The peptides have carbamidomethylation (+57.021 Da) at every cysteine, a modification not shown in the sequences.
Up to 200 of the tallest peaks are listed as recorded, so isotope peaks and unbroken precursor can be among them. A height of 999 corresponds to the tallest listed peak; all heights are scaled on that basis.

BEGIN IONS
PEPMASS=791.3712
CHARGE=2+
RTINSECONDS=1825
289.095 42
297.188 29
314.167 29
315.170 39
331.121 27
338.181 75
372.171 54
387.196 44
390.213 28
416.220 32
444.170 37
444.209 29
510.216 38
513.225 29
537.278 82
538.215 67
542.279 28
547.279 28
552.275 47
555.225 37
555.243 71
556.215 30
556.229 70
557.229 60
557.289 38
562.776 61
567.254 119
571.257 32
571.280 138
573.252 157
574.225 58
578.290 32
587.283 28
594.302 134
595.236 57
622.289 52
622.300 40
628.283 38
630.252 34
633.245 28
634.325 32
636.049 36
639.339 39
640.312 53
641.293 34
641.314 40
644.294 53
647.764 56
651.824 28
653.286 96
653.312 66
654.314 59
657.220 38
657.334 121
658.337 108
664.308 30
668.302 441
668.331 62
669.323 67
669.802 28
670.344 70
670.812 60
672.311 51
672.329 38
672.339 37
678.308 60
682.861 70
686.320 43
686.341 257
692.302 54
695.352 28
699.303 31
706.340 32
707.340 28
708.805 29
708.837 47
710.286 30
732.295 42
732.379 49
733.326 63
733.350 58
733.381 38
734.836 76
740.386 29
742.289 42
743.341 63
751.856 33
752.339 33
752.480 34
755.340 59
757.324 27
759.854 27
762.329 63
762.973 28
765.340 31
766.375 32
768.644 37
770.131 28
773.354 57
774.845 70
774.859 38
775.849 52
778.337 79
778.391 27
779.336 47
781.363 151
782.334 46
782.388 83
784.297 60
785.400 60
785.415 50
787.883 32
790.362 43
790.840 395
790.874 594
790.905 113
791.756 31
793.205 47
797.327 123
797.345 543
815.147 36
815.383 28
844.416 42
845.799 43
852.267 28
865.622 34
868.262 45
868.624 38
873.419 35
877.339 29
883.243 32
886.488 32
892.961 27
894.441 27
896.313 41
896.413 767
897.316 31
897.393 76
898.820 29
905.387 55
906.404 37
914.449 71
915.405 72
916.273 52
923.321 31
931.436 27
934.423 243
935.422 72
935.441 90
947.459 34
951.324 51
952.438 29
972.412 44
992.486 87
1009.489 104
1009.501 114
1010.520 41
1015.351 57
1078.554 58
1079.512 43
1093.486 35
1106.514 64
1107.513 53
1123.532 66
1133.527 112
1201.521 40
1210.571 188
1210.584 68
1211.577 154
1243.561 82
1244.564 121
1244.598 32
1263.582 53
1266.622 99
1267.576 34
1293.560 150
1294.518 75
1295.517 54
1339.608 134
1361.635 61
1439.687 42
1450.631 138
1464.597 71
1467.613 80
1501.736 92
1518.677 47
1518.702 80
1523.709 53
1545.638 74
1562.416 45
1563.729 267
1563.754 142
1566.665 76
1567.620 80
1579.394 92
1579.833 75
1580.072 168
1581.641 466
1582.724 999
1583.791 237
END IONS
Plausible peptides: {"IEESNIVETNDYR": 0.99}
Modified residues: none; Calculated monoisotopic mass: 1580.7318 Da; Mass error: -2.5 ppm; Share of listed intensity explained: 25%; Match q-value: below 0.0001; Neutral mass: 1580.728 Da; Order taken from the database: N10-D11, Y12-R13
Explained peaks:
* 338.181 = y2 +YR
* 567.254 = y4 +ND
* 668.302 = y5 +T
* 797.345 = y6 +E
* 896.413 = y7 +V
* 1009.489 = y8 +I
* 1123.532 = y9 +N
* 1210.571 = y10 +S
* 1339.608 = y11 +E
* 734.836 = y12^2 +E
* 372.171 = b3 +IEE
* 573.252 = b5 +SN
* 686.341 = b6 +I
* 785.400 = b7 +V
* 914.449 = b8 +E
* 1244.564 = b11 +TND
* 992.486 = y8-NH3
* 1106.514 = y9-NH3
* 1450.631 = y12-H2O
* 555.243 = b5-H2O
* 556.229 = b5-NH3
* 668.331 = b6-H2O
* 658.337 = a6
* 444.209 = int ESNI
* 1107.513 = y9-NH3 isotope
* 1211.577 = y10 isotope

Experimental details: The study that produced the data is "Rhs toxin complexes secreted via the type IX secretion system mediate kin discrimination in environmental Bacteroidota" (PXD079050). This one is from Chryseobacterium nematophagum. Conditions of this sample: material: culture supernatant (secreted proteins); genotype: wild type; time: overnight culture; extract: TCA precipitation. Protein digestion was performed with trypsin. Which instrument? timsTOF HT.